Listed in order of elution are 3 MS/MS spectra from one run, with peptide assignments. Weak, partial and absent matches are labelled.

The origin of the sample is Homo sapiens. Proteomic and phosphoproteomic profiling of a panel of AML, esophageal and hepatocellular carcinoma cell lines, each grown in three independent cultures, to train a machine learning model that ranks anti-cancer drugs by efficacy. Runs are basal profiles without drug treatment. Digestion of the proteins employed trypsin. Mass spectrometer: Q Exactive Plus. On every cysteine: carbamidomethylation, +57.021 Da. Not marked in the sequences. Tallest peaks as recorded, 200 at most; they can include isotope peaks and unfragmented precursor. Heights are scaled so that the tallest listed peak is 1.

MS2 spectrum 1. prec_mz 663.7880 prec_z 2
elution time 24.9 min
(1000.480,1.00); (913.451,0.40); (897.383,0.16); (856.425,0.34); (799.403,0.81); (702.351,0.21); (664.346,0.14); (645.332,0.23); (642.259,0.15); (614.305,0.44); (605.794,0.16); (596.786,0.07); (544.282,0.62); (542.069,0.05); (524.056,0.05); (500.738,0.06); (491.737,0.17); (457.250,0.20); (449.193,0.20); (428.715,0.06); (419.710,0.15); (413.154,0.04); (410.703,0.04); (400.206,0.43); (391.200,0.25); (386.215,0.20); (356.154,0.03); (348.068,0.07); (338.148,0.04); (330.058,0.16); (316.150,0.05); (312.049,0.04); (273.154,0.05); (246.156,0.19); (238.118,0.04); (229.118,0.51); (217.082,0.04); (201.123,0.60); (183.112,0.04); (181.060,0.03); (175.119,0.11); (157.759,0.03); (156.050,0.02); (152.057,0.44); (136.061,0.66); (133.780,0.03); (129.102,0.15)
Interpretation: VESGGPGTSAAS[Phospho]AR, high
Fragment ions: [(175.119, "y1"), (246.156, "y2"), (413.154, "y3"), (642.259, "y6"), (897.383, "y9"), (449.193, "y9 2+"), (229.118, "b2"), (316.150, "b3"), (386.215, "y4-H3PO4"), (457.250, "y5-H3PO4"), (544.282, "y6-H3PO4"), (645.332, "y7-H3PO4"), (702.351, "y8-H3PO4"), (799.403, "y9-H3PO4"), (400.206, "y9-H3PO4 2+"), (856.425, "y10-H3PO4"), (428.715, "y10-H3PO4 2+"), (913.451, "y11-H3PO4"), (1000.480, "y12-H3PO4"), (500.738, "y12-H3PO4 2+"), (201.123, "a2"), (217.082, "int ES")]

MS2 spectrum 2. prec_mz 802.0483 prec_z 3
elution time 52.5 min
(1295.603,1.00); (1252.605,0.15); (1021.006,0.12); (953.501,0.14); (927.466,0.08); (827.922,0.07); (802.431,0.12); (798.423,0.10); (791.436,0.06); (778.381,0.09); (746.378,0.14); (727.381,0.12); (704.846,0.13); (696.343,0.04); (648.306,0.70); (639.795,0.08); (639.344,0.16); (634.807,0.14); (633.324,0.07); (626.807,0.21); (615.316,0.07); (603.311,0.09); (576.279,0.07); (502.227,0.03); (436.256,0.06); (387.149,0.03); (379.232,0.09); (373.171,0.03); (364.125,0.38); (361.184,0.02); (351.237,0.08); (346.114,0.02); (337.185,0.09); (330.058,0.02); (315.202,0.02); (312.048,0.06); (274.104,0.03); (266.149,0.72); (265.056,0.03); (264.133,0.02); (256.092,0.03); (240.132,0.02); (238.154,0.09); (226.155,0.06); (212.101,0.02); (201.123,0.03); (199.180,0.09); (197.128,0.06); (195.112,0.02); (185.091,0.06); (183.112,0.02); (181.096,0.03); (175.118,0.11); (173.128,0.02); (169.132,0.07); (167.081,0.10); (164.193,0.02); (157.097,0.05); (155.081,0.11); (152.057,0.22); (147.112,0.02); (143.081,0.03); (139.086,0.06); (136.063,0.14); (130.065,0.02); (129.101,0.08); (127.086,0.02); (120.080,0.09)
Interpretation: no peptide assigned

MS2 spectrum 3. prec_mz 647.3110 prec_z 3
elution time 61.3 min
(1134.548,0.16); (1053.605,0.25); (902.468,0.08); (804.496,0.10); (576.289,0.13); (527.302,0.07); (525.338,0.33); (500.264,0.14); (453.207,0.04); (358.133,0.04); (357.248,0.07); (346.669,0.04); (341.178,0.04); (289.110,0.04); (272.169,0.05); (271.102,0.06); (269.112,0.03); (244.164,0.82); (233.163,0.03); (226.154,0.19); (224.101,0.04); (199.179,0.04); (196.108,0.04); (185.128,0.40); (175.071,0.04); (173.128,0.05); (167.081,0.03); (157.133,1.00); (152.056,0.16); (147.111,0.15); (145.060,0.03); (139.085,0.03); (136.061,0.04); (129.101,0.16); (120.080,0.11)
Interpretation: ALSSGGSITS[Phospho]PPLS[Phospho]PALPK, very low; alternatively ALSSGGS[Phospho]ITSPPLS[Phospho]PALPK, very low; alternatively ALSS[Phospho]GGSITSPPLS[Phospho]PALPK, very low; alternatively ALS[Phospho]SGGSITSPPLS[Phospho]PALPK, very low
The site of the modification is ambiguous.
Fragment ions under the best match: [(147.111, "y1"), (244.164, "y2"), (357.248, "y3"), (525.338, "y5"), (346.669, "y6 2+"), (902.468, "y8"), (500.264, "y9 2+"), (185.128, "b2"), (129.101, "y1-H2O"), (226.154, "y2-H2O"), (804.496, "y8-H3PO4"), (341.178, "b4-H2O"), (157.133, "a2"), (145.060, "int SG"), (175.071, "int SS"), (289.110, "int SSGG")]